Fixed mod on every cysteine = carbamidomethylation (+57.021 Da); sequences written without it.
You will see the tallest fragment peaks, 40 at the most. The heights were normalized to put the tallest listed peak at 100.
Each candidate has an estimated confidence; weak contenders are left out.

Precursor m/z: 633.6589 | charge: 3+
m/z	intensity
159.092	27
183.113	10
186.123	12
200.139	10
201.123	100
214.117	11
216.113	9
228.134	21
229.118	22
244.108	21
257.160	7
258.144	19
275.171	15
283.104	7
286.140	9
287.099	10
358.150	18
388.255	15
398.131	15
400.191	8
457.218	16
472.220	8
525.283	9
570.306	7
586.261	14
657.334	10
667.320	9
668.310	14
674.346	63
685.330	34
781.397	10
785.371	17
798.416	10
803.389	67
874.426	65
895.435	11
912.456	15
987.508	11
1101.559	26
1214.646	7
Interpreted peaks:
275.171: y2 +QK
388.255: y3 +L
674.346: y6 +GND
803.389: y7 +E
874.426: y8 +A
987.508: y9 +L
1101.559: y10 +N
1214.646: y11 +I
229.118: b2 +DL
286.140: b3 +G
472.220: b4 +W
586.261: b5 +N
685.330: b6 +V
798.416: b7 +I
912.456: b8 +N
257.160: y2-H2O
785.371: y7-H2O
667.320: b6-H2O
895.435: b8-NH3
201.123: a2
258.144: a3
657.334: a6
186.123: int(NV-CO)
200.139: int(IN-CO)
214.117: int(NV)
216.113: int(GW-CO)
228.134: int(IN)
244.108: int(GW)
287.099: int(GND)
358.150: int(GWN)
457.218: int(GWNV)
159.092: W immonium
Call: DLGWNVINLAEGNDLQK (99%)
Molecular formula: C83H131N23O28 | Theoretical neutral mass: 1897.9534 Da | Intensity explained: 90% | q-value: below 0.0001 | From protein: Transketolase (B9G79_02120, A0A1Z3N4N1) | Protein positions: 240-256 | Taxon: Bdellovibrio bacteriovorus

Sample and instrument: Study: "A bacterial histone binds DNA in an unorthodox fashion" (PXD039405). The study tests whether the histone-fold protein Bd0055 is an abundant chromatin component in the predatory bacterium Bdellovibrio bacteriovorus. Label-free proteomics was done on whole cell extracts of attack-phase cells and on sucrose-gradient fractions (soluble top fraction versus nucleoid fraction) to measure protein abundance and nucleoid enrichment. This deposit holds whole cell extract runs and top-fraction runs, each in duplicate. Sample details: organism: Bdellovibrio bacteriovorus; material: cells; extract: whole cell extract; method: Q Exactive, HCD, 120 min gradient. Proteolysis was carried out with trypsin. Fragmentation was carried out by HCD.